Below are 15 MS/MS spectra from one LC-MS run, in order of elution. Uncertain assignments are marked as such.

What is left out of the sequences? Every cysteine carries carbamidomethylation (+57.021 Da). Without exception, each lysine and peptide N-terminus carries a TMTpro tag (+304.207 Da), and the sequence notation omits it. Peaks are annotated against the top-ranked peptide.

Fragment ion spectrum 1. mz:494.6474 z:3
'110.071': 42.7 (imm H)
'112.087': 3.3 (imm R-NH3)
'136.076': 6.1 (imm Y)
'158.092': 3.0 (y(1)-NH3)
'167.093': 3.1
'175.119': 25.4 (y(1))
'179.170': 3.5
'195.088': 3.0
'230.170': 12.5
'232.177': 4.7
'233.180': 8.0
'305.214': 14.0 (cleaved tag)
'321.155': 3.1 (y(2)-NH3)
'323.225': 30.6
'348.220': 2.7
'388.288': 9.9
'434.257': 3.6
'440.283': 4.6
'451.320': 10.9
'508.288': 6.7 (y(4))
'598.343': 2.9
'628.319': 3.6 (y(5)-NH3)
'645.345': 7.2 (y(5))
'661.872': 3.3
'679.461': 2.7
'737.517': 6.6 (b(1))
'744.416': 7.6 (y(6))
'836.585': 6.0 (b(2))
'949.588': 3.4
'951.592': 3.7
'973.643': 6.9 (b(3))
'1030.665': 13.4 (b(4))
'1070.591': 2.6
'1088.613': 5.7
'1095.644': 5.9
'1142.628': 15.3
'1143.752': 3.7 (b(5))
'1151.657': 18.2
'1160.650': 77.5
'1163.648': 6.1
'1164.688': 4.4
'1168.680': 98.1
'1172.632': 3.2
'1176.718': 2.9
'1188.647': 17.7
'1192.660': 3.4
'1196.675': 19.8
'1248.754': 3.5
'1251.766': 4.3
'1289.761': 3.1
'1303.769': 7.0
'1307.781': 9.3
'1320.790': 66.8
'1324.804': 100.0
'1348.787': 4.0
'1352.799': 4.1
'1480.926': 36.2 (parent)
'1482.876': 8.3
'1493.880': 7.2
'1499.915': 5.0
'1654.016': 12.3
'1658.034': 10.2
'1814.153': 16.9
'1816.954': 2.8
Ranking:
1) KVHGLYR with an M+1 precursor - strong, 95%
Modified residues: only the fixed ones | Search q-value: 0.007 | Protein: Secretory carrier-associated membrane protein 1 (Scamp1, P56603)

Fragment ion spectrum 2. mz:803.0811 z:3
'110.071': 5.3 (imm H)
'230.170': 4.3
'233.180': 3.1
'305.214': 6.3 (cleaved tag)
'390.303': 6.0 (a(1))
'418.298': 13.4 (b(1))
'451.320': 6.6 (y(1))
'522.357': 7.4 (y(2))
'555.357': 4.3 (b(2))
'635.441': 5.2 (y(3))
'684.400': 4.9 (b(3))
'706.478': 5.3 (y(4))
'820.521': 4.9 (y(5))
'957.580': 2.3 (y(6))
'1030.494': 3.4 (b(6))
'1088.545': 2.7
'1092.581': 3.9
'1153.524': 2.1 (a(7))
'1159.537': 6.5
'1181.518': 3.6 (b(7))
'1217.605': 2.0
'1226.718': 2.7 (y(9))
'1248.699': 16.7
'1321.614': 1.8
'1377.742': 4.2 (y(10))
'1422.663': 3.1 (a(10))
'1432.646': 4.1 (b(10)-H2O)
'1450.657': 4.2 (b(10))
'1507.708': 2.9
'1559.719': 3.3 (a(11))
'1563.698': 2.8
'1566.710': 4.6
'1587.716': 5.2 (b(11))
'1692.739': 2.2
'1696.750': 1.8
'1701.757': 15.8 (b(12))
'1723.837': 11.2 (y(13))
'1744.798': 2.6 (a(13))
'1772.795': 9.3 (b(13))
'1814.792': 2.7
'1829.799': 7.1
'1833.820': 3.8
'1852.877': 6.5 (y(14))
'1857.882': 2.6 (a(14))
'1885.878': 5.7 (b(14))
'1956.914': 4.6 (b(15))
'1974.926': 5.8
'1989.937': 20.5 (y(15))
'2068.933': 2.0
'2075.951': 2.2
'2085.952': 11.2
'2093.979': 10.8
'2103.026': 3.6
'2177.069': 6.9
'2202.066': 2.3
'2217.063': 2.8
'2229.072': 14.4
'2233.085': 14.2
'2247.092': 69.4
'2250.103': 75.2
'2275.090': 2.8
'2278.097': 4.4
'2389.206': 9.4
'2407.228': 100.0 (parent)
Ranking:
1) IHEGCEEPATHNALAK, carrying a sodium ion in place of a proton (+21.982 Da) at an undetermined site - strong, 90%
Protein: Clathrin heavy chain 1 (Cltc, P11442)

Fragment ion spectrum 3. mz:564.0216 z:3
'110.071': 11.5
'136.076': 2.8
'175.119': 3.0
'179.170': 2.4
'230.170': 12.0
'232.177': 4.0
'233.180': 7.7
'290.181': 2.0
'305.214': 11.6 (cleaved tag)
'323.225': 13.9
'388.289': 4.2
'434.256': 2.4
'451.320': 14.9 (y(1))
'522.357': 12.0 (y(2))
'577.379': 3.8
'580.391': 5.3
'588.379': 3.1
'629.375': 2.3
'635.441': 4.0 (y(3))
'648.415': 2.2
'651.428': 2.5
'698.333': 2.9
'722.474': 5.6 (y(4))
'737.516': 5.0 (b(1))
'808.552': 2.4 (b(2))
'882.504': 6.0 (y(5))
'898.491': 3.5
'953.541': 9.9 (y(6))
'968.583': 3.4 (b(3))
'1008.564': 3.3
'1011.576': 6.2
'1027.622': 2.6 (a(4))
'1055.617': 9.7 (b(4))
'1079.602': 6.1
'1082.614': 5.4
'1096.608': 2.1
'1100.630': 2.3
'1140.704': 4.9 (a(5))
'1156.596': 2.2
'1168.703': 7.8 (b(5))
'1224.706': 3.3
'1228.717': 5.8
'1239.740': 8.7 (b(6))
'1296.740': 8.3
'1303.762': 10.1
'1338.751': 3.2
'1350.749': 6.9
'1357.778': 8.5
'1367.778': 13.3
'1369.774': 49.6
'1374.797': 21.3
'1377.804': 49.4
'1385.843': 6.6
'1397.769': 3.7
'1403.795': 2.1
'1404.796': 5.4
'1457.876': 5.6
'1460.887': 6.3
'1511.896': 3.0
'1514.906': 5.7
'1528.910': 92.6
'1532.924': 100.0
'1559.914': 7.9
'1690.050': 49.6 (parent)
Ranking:
1) KACSLAK - strong, 90%
Modified residues: only the fixed ones | Error: +0.0 ppm | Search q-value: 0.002

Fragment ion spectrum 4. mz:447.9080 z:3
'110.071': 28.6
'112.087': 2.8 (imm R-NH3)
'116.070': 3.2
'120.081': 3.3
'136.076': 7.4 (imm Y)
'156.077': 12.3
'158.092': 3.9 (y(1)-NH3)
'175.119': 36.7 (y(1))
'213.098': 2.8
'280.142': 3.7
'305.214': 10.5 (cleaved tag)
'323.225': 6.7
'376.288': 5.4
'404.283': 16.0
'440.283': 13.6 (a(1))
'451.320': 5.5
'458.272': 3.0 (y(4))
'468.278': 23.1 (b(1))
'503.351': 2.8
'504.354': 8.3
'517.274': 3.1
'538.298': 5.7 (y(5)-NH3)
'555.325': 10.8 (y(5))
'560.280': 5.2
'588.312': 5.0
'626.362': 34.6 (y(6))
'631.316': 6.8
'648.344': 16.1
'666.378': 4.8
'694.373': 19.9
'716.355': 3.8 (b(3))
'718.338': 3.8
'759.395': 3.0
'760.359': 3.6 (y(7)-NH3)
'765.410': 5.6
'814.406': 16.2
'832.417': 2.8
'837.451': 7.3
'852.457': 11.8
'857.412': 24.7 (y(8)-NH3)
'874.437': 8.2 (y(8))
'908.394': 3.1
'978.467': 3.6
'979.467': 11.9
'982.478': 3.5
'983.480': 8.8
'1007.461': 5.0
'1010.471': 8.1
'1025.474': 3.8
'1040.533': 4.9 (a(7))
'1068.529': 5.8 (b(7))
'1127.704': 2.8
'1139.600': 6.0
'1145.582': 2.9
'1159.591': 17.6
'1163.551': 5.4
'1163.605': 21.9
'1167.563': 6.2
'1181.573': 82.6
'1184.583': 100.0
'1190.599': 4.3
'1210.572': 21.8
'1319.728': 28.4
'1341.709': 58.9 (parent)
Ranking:
1) YPEAPPSVR, carrying a sodium ion in place of a proton (+21.982 Da) at an undetermined site - strong, 90%

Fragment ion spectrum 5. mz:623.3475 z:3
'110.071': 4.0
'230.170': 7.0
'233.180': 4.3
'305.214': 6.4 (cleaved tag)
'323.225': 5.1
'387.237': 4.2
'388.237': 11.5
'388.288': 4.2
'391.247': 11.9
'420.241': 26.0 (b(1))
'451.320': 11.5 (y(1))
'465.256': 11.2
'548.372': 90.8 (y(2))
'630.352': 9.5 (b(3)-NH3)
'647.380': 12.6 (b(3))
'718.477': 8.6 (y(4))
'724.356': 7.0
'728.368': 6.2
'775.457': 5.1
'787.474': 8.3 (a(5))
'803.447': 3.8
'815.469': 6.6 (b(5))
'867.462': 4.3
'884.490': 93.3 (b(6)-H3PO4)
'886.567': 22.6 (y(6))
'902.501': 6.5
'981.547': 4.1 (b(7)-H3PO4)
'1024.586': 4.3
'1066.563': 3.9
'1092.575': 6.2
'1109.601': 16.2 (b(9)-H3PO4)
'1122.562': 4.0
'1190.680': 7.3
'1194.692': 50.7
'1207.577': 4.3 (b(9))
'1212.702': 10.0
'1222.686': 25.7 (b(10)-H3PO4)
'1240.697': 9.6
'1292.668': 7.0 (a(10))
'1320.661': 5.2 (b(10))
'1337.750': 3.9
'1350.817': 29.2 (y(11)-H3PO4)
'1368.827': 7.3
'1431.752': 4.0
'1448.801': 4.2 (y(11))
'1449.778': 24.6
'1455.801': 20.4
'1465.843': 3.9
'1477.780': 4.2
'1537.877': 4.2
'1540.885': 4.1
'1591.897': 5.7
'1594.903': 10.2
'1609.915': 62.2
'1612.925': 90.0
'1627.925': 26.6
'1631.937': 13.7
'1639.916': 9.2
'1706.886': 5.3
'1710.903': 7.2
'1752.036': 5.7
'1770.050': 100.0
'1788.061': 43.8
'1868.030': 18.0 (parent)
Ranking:
1) DARPAS(ph)PAGIPK - very strong, 98%
Modified residues: phosphorylation on S6 | Error: -0.4 ppm | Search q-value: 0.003 | Protein: Tetratricopeptide repeat domain 9 (Ttc9, D3ZS76)

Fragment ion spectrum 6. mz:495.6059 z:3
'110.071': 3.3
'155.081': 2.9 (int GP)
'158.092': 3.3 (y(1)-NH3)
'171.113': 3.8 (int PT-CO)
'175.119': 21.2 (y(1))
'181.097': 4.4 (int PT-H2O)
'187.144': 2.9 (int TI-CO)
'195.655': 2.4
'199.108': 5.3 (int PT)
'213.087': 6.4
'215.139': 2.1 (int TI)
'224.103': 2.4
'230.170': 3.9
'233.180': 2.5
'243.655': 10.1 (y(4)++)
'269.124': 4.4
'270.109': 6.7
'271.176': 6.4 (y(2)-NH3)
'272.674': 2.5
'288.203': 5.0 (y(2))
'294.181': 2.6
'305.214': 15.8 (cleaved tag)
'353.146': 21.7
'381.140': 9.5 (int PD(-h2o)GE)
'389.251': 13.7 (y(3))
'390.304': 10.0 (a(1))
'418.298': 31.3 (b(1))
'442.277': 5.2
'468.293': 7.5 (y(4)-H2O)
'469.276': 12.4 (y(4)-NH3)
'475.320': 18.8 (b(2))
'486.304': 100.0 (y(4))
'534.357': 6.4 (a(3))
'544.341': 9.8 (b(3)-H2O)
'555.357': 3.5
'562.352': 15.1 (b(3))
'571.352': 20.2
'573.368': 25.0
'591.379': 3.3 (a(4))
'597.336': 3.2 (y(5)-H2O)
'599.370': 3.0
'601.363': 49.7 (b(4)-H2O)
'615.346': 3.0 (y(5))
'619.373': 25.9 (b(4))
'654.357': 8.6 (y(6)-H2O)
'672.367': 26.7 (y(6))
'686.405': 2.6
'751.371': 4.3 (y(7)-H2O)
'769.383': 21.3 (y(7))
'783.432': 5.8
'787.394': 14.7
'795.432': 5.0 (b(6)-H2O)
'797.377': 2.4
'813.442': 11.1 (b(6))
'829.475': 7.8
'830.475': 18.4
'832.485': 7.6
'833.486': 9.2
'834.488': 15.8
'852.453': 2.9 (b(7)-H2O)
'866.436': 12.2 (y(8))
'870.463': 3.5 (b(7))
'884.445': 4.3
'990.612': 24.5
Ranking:
1) LGSGPD(-h2o)GEPTIR - strong, 85%
2) LGS(-h2o)GPDGEPTIR - very weak, 5%
Modified residues: dehydration on D6 | Error: +0.2 ppm | Protein: Protein kinase C gamma type (Prkcg, P63319)

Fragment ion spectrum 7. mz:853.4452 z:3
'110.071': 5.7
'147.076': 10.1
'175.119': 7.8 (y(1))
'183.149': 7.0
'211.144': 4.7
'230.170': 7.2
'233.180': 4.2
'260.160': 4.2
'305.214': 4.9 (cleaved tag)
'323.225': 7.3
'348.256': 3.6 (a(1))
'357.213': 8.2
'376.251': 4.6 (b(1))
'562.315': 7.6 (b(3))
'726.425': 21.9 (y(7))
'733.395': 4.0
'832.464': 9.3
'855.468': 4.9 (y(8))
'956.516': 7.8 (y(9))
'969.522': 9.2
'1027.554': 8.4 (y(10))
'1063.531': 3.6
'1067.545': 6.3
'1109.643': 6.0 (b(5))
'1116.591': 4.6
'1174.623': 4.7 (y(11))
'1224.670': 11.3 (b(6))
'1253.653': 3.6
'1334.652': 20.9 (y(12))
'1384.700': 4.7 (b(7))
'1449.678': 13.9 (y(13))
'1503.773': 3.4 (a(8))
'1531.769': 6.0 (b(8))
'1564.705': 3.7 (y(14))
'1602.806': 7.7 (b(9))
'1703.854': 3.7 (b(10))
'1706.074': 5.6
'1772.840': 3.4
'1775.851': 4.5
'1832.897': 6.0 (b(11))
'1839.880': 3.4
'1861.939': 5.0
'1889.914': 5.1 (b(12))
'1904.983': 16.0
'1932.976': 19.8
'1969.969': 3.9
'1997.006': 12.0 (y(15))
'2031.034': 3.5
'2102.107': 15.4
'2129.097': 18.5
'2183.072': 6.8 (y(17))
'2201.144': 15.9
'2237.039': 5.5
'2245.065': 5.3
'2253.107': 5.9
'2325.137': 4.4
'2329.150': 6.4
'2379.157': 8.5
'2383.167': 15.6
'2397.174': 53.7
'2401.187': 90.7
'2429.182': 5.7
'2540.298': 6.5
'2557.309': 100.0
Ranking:
1) AADKDN(deam)CFATEGPNLVAR - very strong, 99%
Modified residues: deamidation on N6 | Error: +1.8 ppm | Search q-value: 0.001 | Protein: Albumin (Alb, P02770)

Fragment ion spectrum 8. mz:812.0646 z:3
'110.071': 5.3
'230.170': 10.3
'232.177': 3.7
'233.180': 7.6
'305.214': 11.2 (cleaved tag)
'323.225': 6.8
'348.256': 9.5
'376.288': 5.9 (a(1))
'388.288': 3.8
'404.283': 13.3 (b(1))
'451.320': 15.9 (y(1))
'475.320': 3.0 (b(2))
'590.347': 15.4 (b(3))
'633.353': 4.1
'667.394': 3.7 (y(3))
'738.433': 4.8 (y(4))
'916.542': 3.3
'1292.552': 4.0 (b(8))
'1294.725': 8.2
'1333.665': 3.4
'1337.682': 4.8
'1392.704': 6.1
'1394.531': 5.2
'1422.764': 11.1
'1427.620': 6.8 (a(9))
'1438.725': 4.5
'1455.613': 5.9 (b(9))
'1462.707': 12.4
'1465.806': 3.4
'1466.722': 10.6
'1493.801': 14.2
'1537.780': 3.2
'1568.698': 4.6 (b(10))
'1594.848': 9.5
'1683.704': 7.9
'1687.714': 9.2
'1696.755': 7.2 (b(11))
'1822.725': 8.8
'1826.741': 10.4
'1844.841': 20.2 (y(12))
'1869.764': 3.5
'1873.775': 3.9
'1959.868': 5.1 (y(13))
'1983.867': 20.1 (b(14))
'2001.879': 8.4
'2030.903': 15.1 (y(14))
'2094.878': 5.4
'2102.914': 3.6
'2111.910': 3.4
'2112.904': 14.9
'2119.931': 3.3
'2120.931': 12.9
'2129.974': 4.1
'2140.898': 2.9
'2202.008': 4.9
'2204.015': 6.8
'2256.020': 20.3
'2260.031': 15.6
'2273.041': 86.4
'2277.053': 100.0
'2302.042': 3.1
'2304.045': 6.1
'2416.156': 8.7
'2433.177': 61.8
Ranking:
1) VADYCENNYIQATDK + a sodium ion in place of a proton (+21.982 Da) (site open) - strong, 90%
Protein: Abl interactor 1 (Abi1, Q9QZM5)

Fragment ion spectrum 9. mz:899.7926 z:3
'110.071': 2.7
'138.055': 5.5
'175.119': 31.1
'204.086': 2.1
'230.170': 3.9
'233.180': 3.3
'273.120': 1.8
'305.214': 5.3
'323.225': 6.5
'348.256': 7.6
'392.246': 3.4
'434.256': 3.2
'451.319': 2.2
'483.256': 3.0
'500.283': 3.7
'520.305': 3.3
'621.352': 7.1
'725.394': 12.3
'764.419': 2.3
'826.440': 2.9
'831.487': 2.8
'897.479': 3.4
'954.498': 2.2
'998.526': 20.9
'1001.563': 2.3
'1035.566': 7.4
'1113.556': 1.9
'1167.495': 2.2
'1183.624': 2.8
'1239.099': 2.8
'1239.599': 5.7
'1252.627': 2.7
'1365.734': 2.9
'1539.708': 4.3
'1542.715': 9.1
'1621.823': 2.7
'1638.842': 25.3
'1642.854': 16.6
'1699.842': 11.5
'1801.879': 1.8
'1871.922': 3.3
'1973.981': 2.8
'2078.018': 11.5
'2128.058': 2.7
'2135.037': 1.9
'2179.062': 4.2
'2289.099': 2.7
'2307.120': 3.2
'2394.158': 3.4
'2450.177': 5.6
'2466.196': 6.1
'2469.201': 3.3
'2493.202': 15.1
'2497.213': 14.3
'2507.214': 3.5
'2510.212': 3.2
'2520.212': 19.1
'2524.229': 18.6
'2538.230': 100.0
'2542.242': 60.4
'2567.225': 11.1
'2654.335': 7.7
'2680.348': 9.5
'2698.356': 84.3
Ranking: no reliable match

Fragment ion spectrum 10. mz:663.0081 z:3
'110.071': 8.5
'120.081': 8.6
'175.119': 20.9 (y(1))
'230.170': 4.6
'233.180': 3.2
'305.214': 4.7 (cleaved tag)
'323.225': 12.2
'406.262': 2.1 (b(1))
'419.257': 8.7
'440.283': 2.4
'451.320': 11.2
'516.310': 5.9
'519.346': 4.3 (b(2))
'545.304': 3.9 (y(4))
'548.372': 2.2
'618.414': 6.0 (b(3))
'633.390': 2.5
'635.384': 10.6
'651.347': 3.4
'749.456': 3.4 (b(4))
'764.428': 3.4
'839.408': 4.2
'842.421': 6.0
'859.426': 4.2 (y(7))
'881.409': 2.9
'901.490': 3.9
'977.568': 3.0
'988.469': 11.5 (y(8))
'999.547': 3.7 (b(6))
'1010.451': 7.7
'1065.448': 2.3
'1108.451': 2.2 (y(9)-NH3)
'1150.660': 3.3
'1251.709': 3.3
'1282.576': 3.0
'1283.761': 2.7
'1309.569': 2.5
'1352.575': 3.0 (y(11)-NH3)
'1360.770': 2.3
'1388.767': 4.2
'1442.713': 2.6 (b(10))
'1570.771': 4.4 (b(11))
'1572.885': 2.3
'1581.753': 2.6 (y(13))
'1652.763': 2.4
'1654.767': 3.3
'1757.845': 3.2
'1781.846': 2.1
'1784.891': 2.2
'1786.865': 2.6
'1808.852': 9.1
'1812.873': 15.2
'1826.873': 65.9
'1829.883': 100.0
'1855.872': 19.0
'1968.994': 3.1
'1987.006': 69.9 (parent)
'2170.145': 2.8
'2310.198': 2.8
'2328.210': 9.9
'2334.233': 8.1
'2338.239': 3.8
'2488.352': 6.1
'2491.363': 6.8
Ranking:
1) TLVMLDEQGEQLER, carrying a sodium ion in place of a proton (+21.982 Da) at an undetermined site - strong, 90%
Protein: Synaptosomal-associated protein 25 (Snap25, P60881)

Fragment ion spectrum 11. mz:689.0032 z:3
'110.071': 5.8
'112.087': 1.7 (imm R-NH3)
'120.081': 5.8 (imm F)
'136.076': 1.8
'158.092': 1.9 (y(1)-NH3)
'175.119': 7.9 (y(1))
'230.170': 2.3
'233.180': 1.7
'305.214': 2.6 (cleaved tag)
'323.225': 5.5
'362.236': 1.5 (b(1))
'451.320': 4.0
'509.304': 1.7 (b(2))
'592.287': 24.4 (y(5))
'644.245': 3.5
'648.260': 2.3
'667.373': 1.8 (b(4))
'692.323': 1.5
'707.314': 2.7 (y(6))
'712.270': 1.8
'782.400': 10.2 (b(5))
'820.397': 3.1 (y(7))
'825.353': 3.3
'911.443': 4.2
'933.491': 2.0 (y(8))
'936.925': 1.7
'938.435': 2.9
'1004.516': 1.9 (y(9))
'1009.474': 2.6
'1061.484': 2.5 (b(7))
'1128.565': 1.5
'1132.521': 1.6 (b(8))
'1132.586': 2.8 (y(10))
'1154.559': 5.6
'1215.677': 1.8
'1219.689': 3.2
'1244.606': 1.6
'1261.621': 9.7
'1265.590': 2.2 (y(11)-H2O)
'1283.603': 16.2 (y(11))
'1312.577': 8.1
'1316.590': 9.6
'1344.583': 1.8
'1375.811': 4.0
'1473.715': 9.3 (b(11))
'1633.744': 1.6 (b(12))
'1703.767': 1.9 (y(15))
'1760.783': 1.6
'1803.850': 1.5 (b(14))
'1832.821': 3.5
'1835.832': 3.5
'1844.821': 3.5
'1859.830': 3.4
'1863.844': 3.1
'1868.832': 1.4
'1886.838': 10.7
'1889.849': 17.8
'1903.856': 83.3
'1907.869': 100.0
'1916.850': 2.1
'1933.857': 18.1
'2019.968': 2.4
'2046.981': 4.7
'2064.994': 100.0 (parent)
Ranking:
1) GFGTDEQAIIDCLGSR and a sodium ion in place of a proton (+21.982 Da), position not fixed by the fragments - strong, 90%

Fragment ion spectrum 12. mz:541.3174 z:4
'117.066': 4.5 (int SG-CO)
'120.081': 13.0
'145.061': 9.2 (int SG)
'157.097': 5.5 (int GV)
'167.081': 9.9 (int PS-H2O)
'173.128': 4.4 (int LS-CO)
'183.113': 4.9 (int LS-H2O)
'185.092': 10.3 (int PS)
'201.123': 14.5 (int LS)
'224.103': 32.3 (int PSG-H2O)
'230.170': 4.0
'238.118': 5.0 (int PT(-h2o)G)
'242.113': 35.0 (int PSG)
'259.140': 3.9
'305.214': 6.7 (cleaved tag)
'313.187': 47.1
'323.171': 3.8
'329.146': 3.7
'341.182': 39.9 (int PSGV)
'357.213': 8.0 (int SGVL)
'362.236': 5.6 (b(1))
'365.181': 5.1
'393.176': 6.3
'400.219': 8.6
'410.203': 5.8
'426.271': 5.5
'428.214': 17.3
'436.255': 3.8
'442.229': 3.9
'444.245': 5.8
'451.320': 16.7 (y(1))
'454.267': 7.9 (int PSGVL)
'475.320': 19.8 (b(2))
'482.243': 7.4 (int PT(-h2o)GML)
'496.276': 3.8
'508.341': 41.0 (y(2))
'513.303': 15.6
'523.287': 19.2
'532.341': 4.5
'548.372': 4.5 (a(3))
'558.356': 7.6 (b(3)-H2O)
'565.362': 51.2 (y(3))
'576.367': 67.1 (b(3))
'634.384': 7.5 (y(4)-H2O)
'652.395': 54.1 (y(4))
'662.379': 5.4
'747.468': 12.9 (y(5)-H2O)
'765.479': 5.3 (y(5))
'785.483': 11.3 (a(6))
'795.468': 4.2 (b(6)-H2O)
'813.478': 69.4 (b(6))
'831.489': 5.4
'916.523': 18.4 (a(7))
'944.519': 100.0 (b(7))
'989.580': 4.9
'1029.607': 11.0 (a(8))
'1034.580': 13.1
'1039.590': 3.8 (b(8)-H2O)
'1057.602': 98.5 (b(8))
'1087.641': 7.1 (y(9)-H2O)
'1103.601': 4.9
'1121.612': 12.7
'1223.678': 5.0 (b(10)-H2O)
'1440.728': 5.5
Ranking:
1) GLTPT(-h2o)GMLPSGVLSGGK - strong, 85%
Modified residues: dehydration on T5 | Error: -1.0 ppm | Protein: Protein phosphatase 3 catalytic subunit alpha (Ppp3ca, P63329)

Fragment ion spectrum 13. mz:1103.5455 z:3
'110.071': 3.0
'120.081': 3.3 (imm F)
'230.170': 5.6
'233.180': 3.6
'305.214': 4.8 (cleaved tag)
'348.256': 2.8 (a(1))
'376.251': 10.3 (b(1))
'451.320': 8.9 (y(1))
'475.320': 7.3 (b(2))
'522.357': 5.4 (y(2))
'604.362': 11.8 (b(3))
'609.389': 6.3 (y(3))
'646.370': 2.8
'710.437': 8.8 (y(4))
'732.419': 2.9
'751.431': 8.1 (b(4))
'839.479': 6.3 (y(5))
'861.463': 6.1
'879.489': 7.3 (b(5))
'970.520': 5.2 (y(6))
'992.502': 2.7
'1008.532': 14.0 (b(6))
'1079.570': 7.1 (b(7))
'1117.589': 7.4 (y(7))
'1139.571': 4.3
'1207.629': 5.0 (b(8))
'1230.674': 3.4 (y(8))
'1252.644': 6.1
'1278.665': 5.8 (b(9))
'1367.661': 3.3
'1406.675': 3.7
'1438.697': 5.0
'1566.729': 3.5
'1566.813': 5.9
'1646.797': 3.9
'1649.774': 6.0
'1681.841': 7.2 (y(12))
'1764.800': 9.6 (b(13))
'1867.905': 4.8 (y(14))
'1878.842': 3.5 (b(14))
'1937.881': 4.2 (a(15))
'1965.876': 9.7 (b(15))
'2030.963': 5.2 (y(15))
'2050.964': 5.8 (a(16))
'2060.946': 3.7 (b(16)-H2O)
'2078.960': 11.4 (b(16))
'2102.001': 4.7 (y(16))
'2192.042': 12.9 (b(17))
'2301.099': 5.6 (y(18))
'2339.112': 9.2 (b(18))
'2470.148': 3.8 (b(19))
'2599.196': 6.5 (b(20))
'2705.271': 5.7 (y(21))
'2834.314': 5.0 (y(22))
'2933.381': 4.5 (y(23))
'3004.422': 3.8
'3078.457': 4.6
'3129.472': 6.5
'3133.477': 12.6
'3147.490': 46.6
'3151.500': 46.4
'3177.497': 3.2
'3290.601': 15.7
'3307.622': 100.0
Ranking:
1) AVEFQEAQAYADDNSLLFMETSAK + a sodium ion in place of a proton (+21.982 Da) (site open) - strong, 90%

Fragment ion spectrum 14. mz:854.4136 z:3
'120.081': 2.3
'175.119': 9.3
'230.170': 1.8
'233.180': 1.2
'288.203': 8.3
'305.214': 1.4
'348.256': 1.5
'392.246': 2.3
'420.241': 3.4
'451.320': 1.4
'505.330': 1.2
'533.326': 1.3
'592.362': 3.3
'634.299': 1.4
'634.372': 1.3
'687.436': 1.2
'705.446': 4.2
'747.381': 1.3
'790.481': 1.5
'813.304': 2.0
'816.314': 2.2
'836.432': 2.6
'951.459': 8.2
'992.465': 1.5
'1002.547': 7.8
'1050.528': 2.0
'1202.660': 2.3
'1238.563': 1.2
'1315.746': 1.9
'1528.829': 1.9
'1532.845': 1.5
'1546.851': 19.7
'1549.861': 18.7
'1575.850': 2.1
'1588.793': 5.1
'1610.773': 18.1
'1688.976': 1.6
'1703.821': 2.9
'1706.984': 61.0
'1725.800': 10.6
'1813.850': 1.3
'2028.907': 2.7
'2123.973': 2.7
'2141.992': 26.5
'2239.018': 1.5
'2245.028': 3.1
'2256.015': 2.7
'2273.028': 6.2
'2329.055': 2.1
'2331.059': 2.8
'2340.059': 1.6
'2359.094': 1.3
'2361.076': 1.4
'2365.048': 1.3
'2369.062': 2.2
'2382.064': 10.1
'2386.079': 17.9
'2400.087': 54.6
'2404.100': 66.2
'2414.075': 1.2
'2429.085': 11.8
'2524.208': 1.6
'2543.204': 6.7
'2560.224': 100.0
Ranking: not identified

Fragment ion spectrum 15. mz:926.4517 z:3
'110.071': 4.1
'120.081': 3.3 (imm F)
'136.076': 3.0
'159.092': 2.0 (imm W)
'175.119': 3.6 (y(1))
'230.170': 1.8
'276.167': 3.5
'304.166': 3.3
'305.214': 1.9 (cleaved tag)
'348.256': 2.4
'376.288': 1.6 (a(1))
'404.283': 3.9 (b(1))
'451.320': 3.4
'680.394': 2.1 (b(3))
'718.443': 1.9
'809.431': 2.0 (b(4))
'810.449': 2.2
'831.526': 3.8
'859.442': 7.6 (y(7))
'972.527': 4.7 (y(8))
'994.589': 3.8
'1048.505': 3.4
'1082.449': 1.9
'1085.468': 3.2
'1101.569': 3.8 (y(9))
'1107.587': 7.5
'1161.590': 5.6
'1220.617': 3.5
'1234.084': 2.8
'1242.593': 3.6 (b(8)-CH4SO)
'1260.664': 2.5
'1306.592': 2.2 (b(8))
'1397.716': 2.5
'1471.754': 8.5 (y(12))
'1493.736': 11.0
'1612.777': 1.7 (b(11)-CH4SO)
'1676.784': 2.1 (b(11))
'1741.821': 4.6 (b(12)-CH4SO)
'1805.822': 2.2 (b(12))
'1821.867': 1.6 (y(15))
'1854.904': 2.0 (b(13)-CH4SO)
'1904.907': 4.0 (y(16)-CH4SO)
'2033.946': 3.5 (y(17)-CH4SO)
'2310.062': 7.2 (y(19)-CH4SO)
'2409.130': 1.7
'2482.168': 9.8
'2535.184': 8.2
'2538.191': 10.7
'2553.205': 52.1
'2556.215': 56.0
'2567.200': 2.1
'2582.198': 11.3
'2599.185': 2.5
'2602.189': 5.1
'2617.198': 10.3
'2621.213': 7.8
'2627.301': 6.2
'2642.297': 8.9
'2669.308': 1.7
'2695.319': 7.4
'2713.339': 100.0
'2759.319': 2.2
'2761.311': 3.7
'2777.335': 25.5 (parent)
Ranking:
1) VFEEM(ox)NVDLQEELPSLWNSR with a sodium ion in place of a proton (+21.982 Da); the site is not settled - weak, 40%

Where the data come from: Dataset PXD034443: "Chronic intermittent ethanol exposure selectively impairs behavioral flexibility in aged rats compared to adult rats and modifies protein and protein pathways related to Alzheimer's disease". Sampled organism(s): Rattus norvegicus. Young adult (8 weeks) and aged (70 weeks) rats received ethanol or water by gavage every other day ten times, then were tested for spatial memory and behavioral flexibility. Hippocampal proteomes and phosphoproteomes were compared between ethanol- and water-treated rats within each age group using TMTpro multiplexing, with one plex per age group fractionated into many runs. The sample: material: hippocampus; time: aged (70 weeks old at start); tmt mix: ethanol gavage and water gavage rats; fraction: 19. Enzyme used for proteolysis: trypsin. MS used: Q Exactive HF.